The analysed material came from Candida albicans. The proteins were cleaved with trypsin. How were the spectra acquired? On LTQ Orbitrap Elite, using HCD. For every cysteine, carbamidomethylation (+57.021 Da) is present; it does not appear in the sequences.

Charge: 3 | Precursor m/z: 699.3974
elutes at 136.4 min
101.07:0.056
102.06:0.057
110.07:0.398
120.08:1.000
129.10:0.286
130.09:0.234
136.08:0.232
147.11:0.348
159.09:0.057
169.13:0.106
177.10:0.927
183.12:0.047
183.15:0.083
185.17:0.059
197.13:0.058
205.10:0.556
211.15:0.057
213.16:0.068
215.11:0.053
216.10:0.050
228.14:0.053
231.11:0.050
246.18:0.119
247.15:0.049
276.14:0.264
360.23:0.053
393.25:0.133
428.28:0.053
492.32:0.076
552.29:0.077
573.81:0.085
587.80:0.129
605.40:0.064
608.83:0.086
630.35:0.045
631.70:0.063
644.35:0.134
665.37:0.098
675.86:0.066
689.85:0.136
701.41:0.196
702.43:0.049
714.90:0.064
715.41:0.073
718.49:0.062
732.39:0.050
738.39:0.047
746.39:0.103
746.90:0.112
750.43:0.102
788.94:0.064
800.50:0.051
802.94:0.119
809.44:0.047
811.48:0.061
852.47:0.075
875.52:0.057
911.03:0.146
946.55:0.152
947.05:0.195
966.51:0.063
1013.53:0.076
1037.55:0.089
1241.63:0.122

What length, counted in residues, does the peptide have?
Number of residues: 19.

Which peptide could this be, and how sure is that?
GFAAQIRPGDLDHLLVFVK, very strong

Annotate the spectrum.
- 101.07: imm. Q
- 110.07: imm. H
- 120.08: imm. F
- 129.10: y1-H2O
- 130.09: y1-NH3
- 147.11: y1
- 177.10: a2
- 185.17: LV-CO internal
- 197.13: y3++
- 205.10: b2
- 213.16: LV internal
- 246.18: y2
- 247.15: VF internal
- 276.14: b3
- 360.23: LVF internal
- 393.25: y3
- 428.28: y7++
- 492.32: y4
- 605.40: y5
- 689.85: b13++
- 718.49: y6
- 746.39: b14++
- 746.90: b14++ isotope
- 802.94: b15++
- 811.48: y14++
- 852.47: b16++
- 875.52: y15++
- 911.03: y16++
- 946.55: y17++
- 947.05: y17++ isotope
- 1013.53: b10
- 1241.63: b12

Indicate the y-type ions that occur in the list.
y1, y2, y3, y4, y5, y6, y7, y14, y15, y16 and y17.

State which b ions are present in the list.
b2, b3, b10, b12, b13, b14, b15 and b16.